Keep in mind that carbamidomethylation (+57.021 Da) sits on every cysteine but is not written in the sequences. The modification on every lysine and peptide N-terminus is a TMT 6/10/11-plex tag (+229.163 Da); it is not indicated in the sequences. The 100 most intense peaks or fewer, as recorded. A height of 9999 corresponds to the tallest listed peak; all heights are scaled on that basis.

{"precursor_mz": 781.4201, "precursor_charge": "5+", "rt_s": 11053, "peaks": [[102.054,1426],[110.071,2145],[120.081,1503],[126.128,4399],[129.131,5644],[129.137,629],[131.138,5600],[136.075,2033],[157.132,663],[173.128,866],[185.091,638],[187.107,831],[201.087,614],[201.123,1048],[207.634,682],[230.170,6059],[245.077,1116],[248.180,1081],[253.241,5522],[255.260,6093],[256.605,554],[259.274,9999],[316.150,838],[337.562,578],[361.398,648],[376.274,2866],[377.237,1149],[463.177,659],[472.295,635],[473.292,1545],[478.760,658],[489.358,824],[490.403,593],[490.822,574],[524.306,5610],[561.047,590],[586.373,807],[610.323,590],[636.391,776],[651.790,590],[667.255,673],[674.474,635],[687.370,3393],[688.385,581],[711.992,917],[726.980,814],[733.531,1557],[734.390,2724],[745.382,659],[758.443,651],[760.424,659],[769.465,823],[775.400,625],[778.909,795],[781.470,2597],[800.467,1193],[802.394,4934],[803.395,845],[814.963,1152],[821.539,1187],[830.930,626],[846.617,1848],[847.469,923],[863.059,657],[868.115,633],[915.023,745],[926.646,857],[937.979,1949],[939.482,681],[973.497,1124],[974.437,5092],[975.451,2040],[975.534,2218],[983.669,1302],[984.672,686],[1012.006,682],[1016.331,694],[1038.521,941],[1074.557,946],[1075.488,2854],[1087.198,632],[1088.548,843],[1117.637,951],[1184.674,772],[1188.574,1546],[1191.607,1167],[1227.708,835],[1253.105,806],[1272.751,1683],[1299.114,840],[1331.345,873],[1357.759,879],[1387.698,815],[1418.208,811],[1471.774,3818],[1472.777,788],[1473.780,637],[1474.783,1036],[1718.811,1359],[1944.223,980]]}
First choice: FFYDGDTLKDVDAETVDELCQHLKK
Chance of being right: 99%
Calculated mass: 3902.0583 Da
Error: +1.5 ppm
Explained intensity: 46%
Cleavages seen: 18 of 24
Species: Mytilus galloprovincialis
Precursor neutral mass: 3902.064 Da
Order taken from the database: G5-D6, K9-D10, V11-D12, D17-L19, C20-Q21
Assignments:
102.054: imm. E
110.071: imm. H
120.081: imm. F
126.128: reporter ion
129.131: reporter ion
129.137: reporter ion
131.138: reporter ion
136.075: imm. Y
230.170: whole tag
316.150: internal TVD
376.274: y1
377.237: b1
524.306: b2
586.373: internal LKD
636.391: y6²⁺
687.370: b3
733.531: y2
802.394: b4
803.395: b4 M+1
814.963: y9²⁺
830.930: b10²⁺
846.617: y3
915.023: y11²⁺
937.979: b12²⁺
973.497: b13²⁺
974.437: b6
983.669: y4
984.672: y4 M+1
1075.488: b7
1088.548: b15²⁺
1188.574: b8

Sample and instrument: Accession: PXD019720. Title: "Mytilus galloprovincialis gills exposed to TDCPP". This one is from Mytilus galloprovincialis. Experimental condition: run type: fraction series; material: gills; mixed conditions: control, solvent control (acetone) and TDCPP 10 µg/L at 7 and 28 days; extract: high pH reversed-phase peptide fraction; fraction: fraction 6. enzyme=trypsin. Instrument used: LTQ Orbitrap Elite.